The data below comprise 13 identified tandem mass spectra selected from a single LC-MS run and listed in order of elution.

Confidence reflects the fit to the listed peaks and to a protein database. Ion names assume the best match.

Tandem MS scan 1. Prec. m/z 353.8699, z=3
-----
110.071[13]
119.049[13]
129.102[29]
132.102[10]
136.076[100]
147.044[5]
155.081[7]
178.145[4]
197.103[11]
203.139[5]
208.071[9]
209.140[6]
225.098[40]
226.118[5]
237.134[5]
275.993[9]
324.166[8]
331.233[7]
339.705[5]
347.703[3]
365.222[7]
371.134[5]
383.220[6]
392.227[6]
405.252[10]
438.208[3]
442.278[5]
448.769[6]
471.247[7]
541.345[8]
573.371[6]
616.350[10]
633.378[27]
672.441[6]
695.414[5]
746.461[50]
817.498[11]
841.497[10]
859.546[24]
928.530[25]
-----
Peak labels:
mz,ion
136.076,imm. Y
110.071,imm. H
132.102,y1
405.252,y7++
324.166,int. SHV
331.233,y3
672.441,y6
573.371,y5
448.769,y8++
203.139,y2
442.278,int. NKKA
438.208,int. SHVN
Proposed peptide: YSHVNKKAL 0.99
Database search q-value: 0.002
Source protein: Structural maintenance of chromosomes protein 3 (SMC3, Q9UQE7)

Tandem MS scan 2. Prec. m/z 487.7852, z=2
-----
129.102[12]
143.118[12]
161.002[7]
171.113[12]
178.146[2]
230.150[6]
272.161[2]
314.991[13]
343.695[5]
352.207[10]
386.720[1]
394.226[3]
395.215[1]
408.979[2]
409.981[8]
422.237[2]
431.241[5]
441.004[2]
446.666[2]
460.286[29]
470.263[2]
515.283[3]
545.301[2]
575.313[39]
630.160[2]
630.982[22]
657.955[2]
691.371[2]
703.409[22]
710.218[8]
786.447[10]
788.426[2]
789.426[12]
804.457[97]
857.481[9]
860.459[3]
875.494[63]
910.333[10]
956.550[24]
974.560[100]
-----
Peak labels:
mz,ion
974.560,parent
804.457,y7
875.494,y8
575.313,y5
460.286,y4
703.409,y6
171.113,b2
143.118,a2
352.207,y6++
786.447,y7-H2O
857.481,y8-H2O
230.150,int. TK
343.695,y6-NH3++
515.283,b5
422.237,b8++
272.161,b3
386.720,b7++
Proposed peptide: VATKDTRAL 0.99
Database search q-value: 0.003
Source protein: Metastasis-associated protein MTA2 (MTA2, O94776)

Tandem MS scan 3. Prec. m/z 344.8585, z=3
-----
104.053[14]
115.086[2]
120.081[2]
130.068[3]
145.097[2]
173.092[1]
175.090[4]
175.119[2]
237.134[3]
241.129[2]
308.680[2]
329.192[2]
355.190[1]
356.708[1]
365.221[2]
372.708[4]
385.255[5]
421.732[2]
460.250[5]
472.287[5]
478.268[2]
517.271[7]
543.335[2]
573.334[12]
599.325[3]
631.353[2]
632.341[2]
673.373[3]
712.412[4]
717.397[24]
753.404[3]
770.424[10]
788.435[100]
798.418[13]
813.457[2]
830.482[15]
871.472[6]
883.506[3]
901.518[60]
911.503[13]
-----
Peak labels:
mz,ion
901.518,y8
830.482,y7
104.053,imm. M
573.334,y5
385.255,y3
472.287,y4
712.412,y6-NH3
175.090,a2
883.506,y8-H2O
813.457,y7-NH3
365.221,y6++
329.192,int. ATR
356.708,y6-NH3++
Proposed peptide: MATRTSPRL 0.99
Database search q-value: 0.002
Source protein: Centromere protein F (CENPF, P49454)

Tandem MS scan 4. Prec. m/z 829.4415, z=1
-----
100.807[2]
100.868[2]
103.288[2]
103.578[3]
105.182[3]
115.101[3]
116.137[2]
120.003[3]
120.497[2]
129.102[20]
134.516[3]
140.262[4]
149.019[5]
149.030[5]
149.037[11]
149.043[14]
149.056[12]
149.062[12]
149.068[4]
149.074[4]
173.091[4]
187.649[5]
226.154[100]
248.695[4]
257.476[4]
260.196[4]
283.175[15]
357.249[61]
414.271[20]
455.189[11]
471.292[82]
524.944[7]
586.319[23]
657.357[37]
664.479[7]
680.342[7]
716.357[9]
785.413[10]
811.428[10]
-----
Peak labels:
mz,ion
226.154,int. PK
471.292,y5
357.249,y3
657.357,y7
586.319,y6
414.271,y4
283.175,int. GPK
455.189,b6-H2O
811.428,parent-H2O
680.342,b8-H2O
260.196,y2
173.091,b2
Proposed peptide: TAADGGPKL 0.99
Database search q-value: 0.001
Source protein: Muskelin (MKLN1, Q9UL63)

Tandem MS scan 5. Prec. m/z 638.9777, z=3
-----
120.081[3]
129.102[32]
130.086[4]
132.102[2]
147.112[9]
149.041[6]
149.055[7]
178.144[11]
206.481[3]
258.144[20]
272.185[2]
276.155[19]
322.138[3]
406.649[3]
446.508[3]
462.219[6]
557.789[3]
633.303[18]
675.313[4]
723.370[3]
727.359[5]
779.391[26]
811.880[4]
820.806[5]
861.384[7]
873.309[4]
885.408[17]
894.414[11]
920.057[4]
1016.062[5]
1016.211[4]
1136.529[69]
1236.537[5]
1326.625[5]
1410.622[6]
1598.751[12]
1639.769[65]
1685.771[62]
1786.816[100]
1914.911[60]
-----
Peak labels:
mz,ion
1786.816,y15
1136.529,y9
1639.769,b14
1685.771,y14
1914.911,parent
129.102,y1-H2O
779.391,b7
258.144,y2-H2O
276.155,y2
633.303,parent-NH3+++
885.408,y15-NH3++
1598.751,y13
147.112,y1
462.219,y4
727.359,b12++
130.086,y1-NH3
811.880,b14-NH3++
322.138,int. SSF
120.081,imm. F
Proposed peptide: KTSSFLDQRFQDADEK 0.90
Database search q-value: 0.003
Source protein: Endothelin-converting enzyme 1 (ECE1, P42892)

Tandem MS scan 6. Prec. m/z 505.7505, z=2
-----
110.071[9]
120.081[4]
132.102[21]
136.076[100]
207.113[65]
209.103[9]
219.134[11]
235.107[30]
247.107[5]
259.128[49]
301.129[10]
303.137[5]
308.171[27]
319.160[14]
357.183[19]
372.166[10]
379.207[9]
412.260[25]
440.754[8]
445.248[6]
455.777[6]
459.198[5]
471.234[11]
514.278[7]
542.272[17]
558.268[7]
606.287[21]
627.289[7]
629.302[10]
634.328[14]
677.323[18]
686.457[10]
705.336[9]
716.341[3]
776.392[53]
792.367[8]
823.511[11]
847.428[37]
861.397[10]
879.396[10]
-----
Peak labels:
mz,ion
136.076,imm. Y
207.113,a2
776.392,y7
847.428,y8
235.107,b2
308.171,int. VAH
606.287,y5
132.102,y1
677.323,y6
542.272,b5
471.234,int. VAHY
219.134,y2
879.396,b8
372.166,int. AHY
301.129,int. HY
379.207,int. AVAH
110.071,imm. H
209.103,int. AH
705.336,b6
792.367,b7
514.278,a5
459.198,int. AHYS
Proposed peptide: YAVAHYSSL 0.99
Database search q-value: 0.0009
Source protein: Gamma-aminobutyric acid receptor subunit pi (GABRP, O00591)

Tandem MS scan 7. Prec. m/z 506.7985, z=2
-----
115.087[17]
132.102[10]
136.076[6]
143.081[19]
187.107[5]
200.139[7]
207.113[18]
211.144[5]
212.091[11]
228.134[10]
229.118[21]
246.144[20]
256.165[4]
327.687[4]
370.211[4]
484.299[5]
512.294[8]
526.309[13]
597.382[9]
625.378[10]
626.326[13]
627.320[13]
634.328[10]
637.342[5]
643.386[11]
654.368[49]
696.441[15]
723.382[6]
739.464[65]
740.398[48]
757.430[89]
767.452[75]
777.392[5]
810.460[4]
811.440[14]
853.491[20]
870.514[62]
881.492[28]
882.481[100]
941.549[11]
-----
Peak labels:
mz,ion
757.430,y6
767.452,b7
870.514,y7
654.368,b6
740.398,y6-NH3
881.492,b8
229.118,y2-NH3
246.144,y2
853.491,y7-NH3
143.081,b2
115.087,a2
526.309,b5
643.386,y5
941.549,y8
228.134,y2-H2O
132.102,y1
512.294,int. INRQ
637.342,b6-NH3
256.165,b3
327.687,b6++
370.211,b4
Proposed peptide: AAINRQINL 0.99
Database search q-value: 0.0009

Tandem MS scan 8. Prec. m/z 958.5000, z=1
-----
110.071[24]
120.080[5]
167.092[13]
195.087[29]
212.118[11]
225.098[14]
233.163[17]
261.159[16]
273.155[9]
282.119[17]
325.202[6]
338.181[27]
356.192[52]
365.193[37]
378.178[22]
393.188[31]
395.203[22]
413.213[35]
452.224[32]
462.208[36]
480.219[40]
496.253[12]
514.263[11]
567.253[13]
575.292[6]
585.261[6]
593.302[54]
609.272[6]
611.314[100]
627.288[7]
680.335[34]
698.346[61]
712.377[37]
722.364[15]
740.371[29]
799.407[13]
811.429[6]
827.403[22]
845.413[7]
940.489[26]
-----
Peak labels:
mz,ion
611.314,y6
698.346,y7
593.302,y6-H2O
356.192,y3
480.219,int. PTGHS
712.377,a7
413.213,y4
680.335,y7-H2O
393.188,int. PTGH
195.087,int. GH
740.371,b7
338.181,y3-H2O
940.489,parent-H2O
110.071,imm. H
827.403,b8
395.203,y4-H2O
282.119,int. GHS
233.163,a2
261.159,b2
722.364,b7-H2O
225.098,int. HS
167.092,int. GH-CO
799.407,a8
496.253,y5-H2O
514.263,y5
811.429,y8
120.080,imm. F
Proposed peptide: FISPTGHSL 0.99
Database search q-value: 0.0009

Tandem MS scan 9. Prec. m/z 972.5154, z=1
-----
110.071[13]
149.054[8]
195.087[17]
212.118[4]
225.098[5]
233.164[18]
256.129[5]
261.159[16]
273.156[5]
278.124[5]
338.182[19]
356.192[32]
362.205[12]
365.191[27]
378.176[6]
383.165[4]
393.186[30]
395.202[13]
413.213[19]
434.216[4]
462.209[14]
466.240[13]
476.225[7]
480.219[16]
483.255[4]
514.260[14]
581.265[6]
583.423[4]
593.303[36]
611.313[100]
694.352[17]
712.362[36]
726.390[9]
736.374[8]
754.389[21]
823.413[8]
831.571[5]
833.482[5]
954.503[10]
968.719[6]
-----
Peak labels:
mz,ion
611.313,y6
712.362,y7
593.303,y6-H2O
356.192,y3
393.186,int. PTGH
754.389,b7
338.182,y3-H2O
413.213,y4
233.164,a2
694.352,y7-H2O
195.087,int. GH
480.219,int. PTGHS
261.159,b2
514.260,y5
110.071,imm. H
395.202,y4-H2O
362.205,b3
954.503,parent-H2O
726.390,a7
736.374,b7-H2O
823.413,b8-H2O
256.129,int. PTG
225.098,int. HS
383.165,int. TGHS
Proposed peptide: FITPTGHSL 0.99
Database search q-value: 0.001
Source protein: Septin-8 (SEPTIN8, Q92599)

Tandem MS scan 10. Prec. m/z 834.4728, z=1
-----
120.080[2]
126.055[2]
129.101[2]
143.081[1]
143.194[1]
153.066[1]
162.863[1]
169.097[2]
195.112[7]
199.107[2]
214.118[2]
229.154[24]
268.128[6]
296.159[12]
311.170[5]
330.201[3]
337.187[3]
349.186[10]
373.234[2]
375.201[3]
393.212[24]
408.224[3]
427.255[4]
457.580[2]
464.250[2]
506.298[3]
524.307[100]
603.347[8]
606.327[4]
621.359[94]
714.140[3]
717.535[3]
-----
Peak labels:
mz,ion
524.307,y5
621.359,y6
393.212,int. PPPT
229.154,y2
296.159,int. PPT
603.347,y6-H2O
195.112,int. PP
311.170,b4
427.255,y4
606.327,b7
408.224,b5
330.201,y3
337.187,int. AAPP
506.298,y5-H2O
169.097,int. AP
199.107,int. PT
214.118,b3
143.081,b2
Proposed peptide: AAAPPPTPL 0.99
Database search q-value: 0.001
Source protein: Transcription factor JunD (JUND, P17535)

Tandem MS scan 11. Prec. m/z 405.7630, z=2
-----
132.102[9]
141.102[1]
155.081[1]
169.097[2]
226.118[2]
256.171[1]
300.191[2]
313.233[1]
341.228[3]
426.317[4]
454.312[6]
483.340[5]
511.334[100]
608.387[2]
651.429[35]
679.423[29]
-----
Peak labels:
mz,ion
511.334,b5
651.429,a7
679.423,b7
132.102,y1
454.312,b4
483.340,a5
426.317,a4
341.228,b3
300.191,y3
608.387,b6
169.097,int. PA
226.118,int. GPA
313.233,a3
256.171,b5++
141.102,int. PA-CO
155.081,int. GP
Proposed peptide: RALLGPAL 0.99
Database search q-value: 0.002
Source protein: Replication factor C subunit 2 (RFC2, P35250)

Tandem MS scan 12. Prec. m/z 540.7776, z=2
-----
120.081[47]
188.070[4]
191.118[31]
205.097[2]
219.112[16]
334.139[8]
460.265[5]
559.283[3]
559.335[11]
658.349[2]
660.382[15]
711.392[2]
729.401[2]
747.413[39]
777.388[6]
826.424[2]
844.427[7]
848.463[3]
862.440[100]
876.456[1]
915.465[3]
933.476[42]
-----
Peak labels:
mz,ion
862.440,y7
120.081,imm. F
933.476,y8
747.413,y6
191.118,a2
219.112,b2
660.382,y5
559.335,y4
334.139,b3
844.427,y7-H2O
777.388,b7
460.265,y3
915.465,y8-H2O
848.463,a8
205.097,y1
729.401,y6-H2O
876.456,b8
Proposed peptide: FADSTVRVW 0.99
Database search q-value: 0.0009
Source protein: Transcription initiation factor TFIID subunit 5 (TAF5, Q15542)

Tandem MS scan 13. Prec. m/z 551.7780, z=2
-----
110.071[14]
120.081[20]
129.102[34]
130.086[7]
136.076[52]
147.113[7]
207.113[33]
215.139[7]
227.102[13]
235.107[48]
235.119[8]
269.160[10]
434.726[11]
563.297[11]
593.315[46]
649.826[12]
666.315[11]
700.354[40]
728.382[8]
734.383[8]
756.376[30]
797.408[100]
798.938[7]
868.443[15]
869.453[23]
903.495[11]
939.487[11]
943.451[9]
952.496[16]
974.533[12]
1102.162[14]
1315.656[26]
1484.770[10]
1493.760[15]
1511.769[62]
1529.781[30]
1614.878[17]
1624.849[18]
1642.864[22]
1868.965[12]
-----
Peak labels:
mz,ion
797.408,y6
136.076,imm. Y
235.107,b2
700.354,y5
207.113,a2
120.081,imm. F
868.443,y7
110.071,imm. H
666.315,int. PHFFH
563.297,y4
939.487,y8
434.726,y7++
269.160,y2
235.119,int. PH
Proposed peptide: YAAPHFFHL 0.99
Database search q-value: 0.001
Source protein: AT-rich interactive domain-containing protein 5A (ARID5A, Q03989)

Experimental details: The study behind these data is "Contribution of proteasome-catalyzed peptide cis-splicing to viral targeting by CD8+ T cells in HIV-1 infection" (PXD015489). The sample was taken from Homo sapiens. The sample: strain: CD4.221 HLA-C*03:03 transfectant; material: B cell line cells; treatment: HIV-1 NL4-3 infection; extract: HLA class I-bound peptides (W6/32 immunoprecipitation). The peptides under study were measured in the absence of a protease digestion step. The experiment used Orbitrap Fusion Lumos as its mass spectrometer.